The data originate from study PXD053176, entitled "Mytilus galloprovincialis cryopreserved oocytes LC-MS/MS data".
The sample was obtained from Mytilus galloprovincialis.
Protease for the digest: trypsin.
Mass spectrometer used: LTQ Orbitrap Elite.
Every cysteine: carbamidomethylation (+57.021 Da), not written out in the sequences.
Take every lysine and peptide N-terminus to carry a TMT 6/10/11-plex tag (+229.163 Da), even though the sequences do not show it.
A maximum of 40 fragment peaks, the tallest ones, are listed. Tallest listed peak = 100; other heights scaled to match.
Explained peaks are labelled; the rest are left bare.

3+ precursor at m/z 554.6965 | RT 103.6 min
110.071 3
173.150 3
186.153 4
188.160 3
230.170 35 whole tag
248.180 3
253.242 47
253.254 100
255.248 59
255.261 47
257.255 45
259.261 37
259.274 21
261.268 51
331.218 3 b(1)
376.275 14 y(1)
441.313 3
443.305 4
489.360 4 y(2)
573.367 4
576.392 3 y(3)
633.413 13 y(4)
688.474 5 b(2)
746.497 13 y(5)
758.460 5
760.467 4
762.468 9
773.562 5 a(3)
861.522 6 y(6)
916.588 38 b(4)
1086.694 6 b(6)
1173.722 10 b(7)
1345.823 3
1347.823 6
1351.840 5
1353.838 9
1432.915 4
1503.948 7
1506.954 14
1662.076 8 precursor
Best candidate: TKIDIGSIK 99%
PTMs: only the fixed ones
Explained intensity: 25%
Bond coverage: 8 of 8
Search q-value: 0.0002
Observed mass: 1661.068 Da
Order not fixed by the main ion series: none